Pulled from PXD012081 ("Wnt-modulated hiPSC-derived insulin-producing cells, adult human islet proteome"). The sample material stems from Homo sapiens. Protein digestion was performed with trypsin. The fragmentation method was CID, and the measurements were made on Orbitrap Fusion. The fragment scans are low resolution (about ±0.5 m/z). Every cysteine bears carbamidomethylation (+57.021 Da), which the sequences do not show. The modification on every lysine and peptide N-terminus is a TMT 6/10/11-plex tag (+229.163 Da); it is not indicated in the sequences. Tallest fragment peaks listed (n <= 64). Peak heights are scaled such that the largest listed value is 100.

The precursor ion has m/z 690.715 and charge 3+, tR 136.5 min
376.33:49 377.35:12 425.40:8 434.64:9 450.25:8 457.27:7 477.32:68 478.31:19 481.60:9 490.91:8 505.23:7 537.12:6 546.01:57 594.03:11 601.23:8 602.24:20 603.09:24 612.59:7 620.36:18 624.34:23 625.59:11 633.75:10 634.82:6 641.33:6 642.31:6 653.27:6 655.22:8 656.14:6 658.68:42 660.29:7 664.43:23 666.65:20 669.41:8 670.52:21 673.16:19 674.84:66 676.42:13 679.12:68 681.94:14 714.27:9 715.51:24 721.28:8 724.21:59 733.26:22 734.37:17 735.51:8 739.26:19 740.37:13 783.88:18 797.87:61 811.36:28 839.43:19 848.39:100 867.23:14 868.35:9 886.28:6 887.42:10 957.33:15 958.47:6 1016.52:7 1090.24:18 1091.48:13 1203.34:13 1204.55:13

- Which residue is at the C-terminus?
  K, that is, lysine.

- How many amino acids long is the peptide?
  Number of residues: 13.

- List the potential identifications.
  NLYINNELQDFTK (confidence 0.99)

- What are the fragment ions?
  [(376.33, "y1 +K"), (477.32, "y2 +T"), (624.34, "y3 +F"), (739.26, "y4 +D"), (867.23, "y5 +Q"), (490.91, "y6²⁺ +L"), (612.59, "y8²⁺ +NE"), (669.41, "y9²⁺ +N"), (457.27, "b2 +NL"), (620.36, "b3 +Y"), (733.26, "b4 +I"), (546.01, "b7²⁺ +NNE"), (666.65, "b9²⁺ +LQ"), (724.21, "b10²⁺ +D"), (797.87, "b11²⁺ +F"), (848.39, "b12²⁺ +T"), (721.28, "y4-H2O"), (660.29, "y9-H2O²⁺"), (481.60, "b6²⁺ or y6-H2O²⁺"), (602.24, "b8²⁺ or b3-H2O"), (377.35, "y1+i"), (478.31, "y2+i"), (868.35, "y5+i")]

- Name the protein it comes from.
  Slit homolog 1 protein (SLIT1, O75093), residues 1316 to 1328.